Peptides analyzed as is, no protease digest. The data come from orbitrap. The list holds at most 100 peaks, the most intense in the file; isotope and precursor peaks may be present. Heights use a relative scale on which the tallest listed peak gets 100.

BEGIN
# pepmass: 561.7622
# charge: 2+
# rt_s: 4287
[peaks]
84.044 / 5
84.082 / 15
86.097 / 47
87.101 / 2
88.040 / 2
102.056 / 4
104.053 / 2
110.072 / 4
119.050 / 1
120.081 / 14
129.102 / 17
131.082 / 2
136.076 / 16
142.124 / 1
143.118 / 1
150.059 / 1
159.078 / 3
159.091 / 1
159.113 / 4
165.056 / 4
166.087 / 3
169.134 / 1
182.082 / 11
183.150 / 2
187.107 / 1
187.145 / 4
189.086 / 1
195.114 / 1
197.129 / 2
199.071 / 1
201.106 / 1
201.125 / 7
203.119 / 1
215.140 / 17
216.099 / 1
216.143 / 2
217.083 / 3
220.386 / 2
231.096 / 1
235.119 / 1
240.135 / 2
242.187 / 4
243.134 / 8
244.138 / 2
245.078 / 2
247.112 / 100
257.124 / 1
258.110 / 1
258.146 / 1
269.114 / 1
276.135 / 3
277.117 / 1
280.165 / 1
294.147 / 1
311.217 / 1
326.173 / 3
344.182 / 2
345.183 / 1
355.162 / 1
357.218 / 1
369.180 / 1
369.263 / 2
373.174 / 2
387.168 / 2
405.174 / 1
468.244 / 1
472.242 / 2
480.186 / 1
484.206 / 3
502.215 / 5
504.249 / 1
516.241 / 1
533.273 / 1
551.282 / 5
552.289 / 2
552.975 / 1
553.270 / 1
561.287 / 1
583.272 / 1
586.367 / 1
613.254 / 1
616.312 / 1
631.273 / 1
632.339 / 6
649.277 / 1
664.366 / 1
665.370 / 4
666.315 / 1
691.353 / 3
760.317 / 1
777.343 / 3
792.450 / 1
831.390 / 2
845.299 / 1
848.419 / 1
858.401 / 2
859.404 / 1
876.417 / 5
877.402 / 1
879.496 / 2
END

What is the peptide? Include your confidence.
DEKEFQVPM
Posterior probability: 99%

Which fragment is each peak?
mz,ion
150.059,y1
247.112,y2
504.249,y8^2+
245.078,b2
373.174,b3
502.215,b4
777.343,b6
876.417,b7
355.162,b3-18
484.206,b4-18
631.273,b5-18
760.317,b6-17
858.401,b7-18
88.040,a1
217.083,a2
848.419,a7
533.273,int. KEFQ
84.044,E-18 immonium
84.082,K-17 immonium
102.056,E immonium
104.053,M immonium
120.081,F immonium
859.404,b7-18 iso1

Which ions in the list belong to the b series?
b2, b3, b4, b6 and b7.

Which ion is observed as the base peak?
m/z 247.112 is assigned as y2, that is, the last 2 residues (PM), charge 1+.